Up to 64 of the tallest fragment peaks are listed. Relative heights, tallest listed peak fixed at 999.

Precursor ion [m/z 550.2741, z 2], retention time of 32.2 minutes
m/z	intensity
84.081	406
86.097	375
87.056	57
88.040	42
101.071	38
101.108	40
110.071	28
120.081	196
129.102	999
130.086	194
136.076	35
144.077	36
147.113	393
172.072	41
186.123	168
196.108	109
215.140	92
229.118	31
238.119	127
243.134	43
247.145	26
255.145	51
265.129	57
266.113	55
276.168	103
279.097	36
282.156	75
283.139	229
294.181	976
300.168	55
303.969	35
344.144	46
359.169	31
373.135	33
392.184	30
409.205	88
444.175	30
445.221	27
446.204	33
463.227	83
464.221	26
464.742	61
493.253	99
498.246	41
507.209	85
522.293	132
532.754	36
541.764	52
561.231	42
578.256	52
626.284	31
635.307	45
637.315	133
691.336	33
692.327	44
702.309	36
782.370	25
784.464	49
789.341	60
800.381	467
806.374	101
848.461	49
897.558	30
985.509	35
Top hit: NGKYDLDFK
Assignment confidence: confident, 99%
Monoisotopic mass: 1098.5346 Da
Precursor error: -0.8 ppm
Explained intensity: 84%
Taxon: Mus musculus
Measured neutral mass: 1098.534 Da
Residues whose order the peaks leave open: none
Interpreted peaks:
mz,ion
84.081,imm. K-NH3
86.097,imm. L/I
87.056,a1
88.040,imm. D
101.108,imm. K
120.081,imm. F
129.102,y1-H2O
130.086,y1-NH3
136.076,imm. Y
144.077,a2
147.113,y1
172.072,b2
186.123,internal GK
229.118,internal DL
276.168,y2-H2O
279.097,internal YD
282.156,b3-H2O
283.139,b3-NH3
294.181,y2
300.168,b3
344.144,internal DLD
392.184,y3-NH3
409.205,y3
445.221,b4-H2O
446.204,b4-NH3
463.227,b4
464.742,y7++
493.253,y8++
507.209,internal YDLD
522.293,y4
541.764,parent-NH3++
561.231,b5-NH3
578.256,b5
637.315,y5
691.336,b6
782.370,y6-H2O
789.341,b7-NH3
800.381,y6
806.374,b7
985.509,y8

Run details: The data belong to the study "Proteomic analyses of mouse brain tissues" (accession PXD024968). The sample under study is from Mus musculus. Protein cleavage by trypsin. Fragmentation: HCD; instrument: Q Exactive HF.